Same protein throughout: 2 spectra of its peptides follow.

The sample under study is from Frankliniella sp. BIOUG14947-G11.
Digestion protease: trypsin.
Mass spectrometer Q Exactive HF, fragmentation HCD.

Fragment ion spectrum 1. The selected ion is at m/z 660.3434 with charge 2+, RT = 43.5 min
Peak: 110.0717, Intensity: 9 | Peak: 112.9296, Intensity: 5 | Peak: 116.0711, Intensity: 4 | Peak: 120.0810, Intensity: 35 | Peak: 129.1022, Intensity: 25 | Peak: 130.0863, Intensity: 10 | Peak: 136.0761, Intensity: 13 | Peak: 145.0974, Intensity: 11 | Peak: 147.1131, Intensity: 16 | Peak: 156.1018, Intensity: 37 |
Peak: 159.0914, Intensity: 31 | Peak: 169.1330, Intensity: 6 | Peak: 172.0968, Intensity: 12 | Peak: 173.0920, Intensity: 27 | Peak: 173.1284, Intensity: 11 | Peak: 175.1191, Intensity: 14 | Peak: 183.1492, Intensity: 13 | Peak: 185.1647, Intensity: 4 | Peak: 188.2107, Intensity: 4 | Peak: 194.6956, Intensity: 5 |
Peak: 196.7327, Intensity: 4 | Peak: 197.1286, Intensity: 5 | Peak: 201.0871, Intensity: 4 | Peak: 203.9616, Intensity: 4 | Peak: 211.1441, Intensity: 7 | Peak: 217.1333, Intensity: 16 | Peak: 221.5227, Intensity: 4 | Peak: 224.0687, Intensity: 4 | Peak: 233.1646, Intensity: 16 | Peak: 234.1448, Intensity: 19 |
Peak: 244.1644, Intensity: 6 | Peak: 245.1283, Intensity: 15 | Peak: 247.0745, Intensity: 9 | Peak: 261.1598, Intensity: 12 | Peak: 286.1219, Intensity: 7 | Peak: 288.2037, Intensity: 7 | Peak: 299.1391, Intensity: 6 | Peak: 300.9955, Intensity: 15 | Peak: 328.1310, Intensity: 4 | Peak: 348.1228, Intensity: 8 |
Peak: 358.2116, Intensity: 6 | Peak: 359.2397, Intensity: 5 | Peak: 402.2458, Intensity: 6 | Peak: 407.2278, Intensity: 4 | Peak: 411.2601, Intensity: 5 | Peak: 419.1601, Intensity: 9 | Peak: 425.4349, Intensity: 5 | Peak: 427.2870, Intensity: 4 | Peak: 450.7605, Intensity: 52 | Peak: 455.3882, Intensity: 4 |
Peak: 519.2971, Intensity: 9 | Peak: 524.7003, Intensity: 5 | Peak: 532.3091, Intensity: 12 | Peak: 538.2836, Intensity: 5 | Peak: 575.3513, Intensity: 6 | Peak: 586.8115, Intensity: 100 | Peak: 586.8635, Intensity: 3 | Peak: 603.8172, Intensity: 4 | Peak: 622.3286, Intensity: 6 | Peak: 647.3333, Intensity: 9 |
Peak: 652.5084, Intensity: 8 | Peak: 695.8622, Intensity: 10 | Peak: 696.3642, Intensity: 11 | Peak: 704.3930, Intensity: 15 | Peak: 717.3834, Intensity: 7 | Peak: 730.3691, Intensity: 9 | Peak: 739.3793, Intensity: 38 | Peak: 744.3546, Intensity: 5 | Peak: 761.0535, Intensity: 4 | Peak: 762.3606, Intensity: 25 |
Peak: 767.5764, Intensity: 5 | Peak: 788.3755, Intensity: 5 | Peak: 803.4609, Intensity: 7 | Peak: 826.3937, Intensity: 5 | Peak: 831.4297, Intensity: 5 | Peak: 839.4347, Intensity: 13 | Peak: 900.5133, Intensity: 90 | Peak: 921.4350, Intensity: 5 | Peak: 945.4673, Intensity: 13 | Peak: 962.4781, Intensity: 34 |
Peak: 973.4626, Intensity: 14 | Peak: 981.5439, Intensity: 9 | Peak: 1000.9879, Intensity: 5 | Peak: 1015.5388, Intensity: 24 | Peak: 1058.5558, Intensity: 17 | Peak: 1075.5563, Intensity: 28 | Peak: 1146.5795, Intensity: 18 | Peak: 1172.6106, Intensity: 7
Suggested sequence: FPLK(lac)DDANLSK
Chance of being right: 90%
Peak assignments:
120.0810,imm(F)
129.1022,y1-H2O
130.0863,y1-NH3
147.1131,y1
217.1333,a2
234.1448,y2
245.1283,b2
358.2116,b3
411.2601,int PLK(lac)
532.3091,y5
538.2836,y9++
586.8115,y10++
647.3333,y6
744.3546,y7-H2O
762.3606,y7
788.3755,b6
945.4673,a8
962.4781,y8
973.4626,b8
1075.5563,y9
1172.6106,y10

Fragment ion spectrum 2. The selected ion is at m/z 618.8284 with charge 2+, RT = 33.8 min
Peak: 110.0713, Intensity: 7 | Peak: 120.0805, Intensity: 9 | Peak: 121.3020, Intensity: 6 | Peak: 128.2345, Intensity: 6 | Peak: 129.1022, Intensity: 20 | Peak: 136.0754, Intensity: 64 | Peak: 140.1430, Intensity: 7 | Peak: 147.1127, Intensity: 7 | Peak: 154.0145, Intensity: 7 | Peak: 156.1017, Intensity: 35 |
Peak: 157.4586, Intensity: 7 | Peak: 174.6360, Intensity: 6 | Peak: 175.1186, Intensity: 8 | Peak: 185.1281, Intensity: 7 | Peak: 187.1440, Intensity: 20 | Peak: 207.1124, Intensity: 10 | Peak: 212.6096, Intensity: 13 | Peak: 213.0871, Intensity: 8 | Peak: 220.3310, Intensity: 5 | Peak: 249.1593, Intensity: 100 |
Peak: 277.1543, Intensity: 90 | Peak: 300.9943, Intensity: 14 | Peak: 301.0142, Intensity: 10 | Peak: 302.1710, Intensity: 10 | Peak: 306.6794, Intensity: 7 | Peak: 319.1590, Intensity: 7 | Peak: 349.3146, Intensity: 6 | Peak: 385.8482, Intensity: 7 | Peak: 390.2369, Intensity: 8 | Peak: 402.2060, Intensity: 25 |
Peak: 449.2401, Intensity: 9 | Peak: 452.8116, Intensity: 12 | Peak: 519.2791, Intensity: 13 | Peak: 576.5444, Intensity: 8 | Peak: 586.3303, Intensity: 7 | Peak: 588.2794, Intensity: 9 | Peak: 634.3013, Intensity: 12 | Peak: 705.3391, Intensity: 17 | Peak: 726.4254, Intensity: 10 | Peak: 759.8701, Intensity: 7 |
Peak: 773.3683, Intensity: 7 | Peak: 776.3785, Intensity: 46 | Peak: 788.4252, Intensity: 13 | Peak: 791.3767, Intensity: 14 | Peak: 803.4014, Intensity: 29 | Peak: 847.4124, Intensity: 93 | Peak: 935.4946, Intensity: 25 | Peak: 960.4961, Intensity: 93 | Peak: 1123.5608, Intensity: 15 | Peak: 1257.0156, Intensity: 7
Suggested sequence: IYIAAADK(lac)GDK
Chance of being right: 90%
Peak assignments:
129.1022,y1-H2O
136.0754,imm(Y)
147.1127,y1
185.1281,int IA
249.1593,a2
277.1543,b2
319.1590,y3
390.2369,b3
519.2791,y4
634.3013,y5
705.3391,y6
776.3785,y7
847.4124,y8
960.4961,y9
1123.5608,y10

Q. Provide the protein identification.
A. ATP synthase subunit d, mitochondrial (LOC113202696, A0A6J1RVI9, Frankliniella occidentalis).

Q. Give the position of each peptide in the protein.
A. FPLKDDANLSK (20-30), IYIAAADKGDK (168-178).

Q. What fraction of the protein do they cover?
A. 12% of the protein: 22 of 185 residues.